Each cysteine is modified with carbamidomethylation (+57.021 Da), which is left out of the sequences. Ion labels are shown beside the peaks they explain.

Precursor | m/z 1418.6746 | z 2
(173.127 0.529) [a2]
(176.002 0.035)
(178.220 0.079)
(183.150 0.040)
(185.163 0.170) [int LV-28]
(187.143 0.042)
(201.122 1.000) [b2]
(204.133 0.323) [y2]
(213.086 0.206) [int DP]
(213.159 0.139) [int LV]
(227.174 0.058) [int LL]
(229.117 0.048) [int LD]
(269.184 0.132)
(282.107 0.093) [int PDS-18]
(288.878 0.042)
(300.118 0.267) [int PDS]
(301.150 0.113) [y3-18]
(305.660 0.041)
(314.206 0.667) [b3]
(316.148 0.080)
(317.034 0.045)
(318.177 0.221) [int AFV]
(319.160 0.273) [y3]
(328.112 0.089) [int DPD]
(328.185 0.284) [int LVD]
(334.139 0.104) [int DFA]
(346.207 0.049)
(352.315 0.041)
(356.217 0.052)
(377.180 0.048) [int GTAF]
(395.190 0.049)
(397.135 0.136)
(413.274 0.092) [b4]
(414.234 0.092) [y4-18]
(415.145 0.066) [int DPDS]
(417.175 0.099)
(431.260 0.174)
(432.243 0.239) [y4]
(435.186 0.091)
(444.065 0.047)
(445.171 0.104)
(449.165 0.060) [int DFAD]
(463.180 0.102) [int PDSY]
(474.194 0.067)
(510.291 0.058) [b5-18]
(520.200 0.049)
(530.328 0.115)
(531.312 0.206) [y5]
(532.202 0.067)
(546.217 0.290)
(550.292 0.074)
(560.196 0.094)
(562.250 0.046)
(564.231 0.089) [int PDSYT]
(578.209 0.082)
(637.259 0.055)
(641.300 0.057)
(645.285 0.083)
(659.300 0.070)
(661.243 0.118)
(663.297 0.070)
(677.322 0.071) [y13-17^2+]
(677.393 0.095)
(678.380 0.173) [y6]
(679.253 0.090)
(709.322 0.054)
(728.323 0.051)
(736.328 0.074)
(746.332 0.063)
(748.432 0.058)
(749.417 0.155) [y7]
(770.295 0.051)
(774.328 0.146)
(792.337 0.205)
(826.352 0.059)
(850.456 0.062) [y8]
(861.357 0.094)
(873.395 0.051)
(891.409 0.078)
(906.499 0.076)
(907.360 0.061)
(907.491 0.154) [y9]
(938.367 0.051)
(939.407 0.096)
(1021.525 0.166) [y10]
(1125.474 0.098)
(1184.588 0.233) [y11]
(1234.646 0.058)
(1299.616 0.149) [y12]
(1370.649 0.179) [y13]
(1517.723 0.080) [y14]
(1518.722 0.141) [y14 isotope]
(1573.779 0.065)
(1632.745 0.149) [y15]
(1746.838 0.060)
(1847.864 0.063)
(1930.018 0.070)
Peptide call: SLLVDPDSYTLDFADYNGTAFVLN[+0.9840]GK [0.85]
Formula: C129H190N28O44; Theoretical neutral mass: 2835.3491 Da; Error: -5.1 ppm; Bond coverage: 17 of 25; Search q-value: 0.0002; From protein: Peptidase S41, subfamily S41A unassigned peptidases (Fjoh_0093, A5FNT1); Precursor neutral mass: 2835.335 Da; Residues whose order the peaks leave open: S1-L2, D5-L11, G25-K26

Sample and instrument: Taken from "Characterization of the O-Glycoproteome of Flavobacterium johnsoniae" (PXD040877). Source organism: Flavobacterium johnsoniae UW101. The sample: strain: UW101; material: soluble fraction; extract: SDS-PAGE gel bands, trypsin digest. Proteolysis was carried out with trypsin. Spectrometer: Orbitrap Fusion Lumos.